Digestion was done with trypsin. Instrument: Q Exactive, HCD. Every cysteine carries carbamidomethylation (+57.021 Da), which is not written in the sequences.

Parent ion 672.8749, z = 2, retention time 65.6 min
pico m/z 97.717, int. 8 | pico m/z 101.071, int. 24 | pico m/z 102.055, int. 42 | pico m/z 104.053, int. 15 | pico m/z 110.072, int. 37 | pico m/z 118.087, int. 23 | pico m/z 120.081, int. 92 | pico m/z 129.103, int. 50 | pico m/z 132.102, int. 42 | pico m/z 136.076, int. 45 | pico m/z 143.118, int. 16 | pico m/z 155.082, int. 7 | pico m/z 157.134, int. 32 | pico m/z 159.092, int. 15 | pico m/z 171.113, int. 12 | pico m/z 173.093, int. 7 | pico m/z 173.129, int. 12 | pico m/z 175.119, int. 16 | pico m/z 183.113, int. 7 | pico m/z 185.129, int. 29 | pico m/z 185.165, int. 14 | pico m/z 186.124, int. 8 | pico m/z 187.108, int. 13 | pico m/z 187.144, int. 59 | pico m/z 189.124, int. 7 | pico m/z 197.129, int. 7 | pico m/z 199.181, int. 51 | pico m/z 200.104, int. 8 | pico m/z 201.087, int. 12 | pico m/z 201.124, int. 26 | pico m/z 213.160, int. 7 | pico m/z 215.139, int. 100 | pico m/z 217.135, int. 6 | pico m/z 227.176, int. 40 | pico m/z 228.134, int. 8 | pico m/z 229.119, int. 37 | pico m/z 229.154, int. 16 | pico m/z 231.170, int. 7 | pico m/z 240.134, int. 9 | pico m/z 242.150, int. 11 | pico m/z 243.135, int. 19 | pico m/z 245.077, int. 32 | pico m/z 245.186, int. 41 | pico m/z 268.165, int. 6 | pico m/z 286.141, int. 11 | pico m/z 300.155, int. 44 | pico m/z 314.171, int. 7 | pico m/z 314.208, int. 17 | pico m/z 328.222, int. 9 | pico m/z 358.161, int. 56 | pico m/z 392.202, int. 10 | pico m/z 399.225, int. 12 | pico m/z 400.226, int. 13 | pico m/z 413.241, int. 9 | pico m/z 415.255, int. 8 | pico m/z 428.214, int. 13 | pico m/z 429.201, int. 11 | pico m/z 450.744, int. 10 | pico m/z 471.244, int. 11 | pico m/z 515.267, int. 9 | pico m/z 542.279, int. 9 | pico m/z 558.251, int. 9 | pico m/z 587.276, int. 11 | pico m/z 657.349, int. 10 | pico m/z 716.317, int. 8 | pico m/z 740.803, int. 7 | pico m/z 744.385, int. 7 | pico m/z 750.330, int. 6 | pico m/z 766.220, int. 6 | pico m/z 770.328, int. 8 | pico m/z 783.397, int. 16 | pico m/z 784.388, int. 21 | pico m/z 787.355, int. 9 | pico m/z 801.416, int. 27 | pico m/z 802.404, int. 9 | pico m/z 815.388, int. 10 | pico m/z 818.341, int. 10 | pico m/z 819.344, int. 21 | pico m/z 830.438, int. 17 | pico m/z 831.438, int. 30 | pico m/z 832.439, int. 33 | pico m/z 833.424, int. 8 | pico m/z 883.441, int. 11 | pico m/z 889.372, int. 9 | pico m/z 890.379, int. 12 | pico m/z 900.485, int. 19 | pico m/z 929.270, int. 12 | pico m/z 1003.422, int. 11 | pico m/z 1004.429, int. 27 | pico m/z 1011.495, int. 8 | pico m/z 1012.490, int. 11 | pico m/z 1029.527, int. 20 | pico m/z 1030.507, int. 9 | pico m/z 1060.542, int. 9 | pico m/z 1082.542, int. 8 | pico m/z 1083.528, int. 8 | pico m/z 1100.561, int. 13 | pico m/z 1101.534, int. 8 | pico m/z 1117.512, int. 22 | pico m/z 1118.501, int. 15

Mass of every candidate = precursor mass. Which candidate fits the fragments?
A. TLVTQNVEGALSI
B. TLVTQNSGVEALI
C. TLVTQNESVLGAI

B = TLVTQNSGVEALI. Count the b and y ions that match: 5 for A, 11 for B and 5 for C.

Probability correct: 99%
Fragment annotation: 101.07 imm(Q), 102.06 imm(E), 132.10 y1, 187.14 a2, 197.13 b2-18, 215.14 b2, 227.18 y2-18, 245.19 y2, 286.14 int GVE, 300.16 int VEA, 314.17 int EAL, 314.21 b3, 413.24 int VEAL, 415.26 b4, 657.35 b6, 744.39 b7, 783.40 b8-18, 784.39 b8-17, 801.42 b8, 883.44 b9-17, 900.49 b9, 1012.49 b10-17, 1029.53 b10, 1082.54 b11-18, 1083.53 b11-17, 1100.56 b11